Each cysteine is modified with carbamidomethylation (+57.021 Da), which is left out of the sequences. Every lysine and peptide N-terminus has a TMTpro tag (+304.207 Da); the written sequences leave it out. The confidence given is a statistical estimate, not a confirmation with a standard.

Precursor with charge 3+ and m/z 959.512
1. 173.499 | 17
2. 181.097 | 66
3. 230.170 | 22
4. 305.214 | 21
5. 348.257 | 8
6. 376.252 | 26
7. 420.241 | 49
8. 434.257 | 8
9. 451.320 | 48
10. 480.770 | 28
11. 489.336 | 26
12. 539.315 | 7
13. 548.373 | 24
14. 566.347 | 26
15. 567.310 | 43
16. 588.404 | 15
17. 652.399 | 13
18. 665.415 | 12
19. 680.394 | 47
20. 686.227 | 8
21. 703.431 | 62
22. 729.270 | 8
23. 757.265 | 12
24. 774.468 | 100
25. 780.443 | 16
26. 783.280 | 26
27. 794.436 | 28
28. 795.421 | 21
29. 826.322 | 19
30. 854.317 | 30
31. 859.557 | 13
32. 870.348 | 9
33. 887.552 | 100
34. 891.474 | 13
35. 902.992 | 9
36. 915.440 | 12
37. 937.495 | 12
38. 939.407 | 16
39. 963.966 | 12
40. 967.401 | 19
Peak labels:
451.320 → y1
548.373 → y2
434.257 → b1
680.394 → b3
795.421 → b4
937.495 → b6
652.399 → a3
305.214 → intact tag
Peptide candidates: {"EVFDAAIVAGIQHSDSQQQPK": "fairly confident"}
Mods: only the fixed ones
Theoretical neutral mass: 2875.5325 Da
Protein match: Ras homolog family member U (Rhou, A0A8I6AMY1)
Neutral mass: 2875.514 Da
Order not fixed by the main ion series: V2-F3, I7-Q19

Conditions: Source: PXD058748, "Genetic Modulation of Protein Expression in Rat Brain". Taxonomy: Rattus norvegicus. Conditions of this sample: material: whole brain. Protease for the digest: trypsin. Acquired on Orbitrap Fusion with HCD.